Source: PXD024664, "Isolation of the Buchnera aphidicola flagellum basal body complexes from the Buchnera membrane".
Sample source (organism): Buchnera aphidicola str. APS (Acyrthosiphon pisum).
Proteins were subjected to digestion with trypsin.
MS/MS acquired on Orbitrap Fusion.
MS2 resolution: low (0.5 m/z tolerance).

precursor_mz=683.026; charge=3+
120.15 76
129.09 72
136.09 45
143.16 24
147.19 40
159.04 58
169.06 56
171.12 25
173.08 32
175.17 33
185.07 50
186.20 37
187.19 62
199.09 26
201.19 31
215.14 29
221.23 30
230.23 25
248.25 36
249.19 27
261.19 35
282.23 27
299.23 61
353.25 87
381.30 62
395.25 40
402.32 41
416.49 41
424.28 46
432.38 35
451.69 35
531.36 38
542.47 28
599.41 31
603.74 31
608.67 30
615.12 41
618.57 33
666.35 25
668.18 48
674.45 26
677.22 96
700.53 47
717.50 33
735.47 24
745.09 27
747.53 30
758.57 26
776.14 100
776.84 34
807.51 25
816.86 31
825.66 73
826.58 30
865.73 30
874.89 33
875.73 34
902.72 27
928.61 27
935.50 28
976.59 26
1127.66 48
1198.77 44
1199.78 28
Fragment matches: 147.19 is y1 +K, 248.25 is y2 +T, 395.25 is y3 +F, 542.47 is y4 +F, 599.41 is y5 +G, 700.53 is y6 +T, 1127.66 is y10, 1198.77 is y11 +A, 747.53 is y14++ +TGH, 776.14 is y15++ +G, 825.66 is y16++ +V, 874.89 is y17++ +V, 299.23 is b3 +QGL, 674.45 is b14++, 230.23 is y2-H2O, 282.23 is b3-NH3, 677.22 is precursor-H2O+++, 120.15 is imm(F), 1199.78 is y11 iso1
Possible sequences:
- QGLVVGTGHAAENITGFFTK: 0.98
Molecular formula: C92H143N25O28; Matched intensity: 35%; Cleavages seen: 12 of 19; Protein match: NH(3)-dependent NAD(+) synthetase (nadE, P57271); Protein positions: 154-173; Measured neutral mass: 2046.056 Da; Order taken from the database: Q1-L3, T7-H9, A11-I14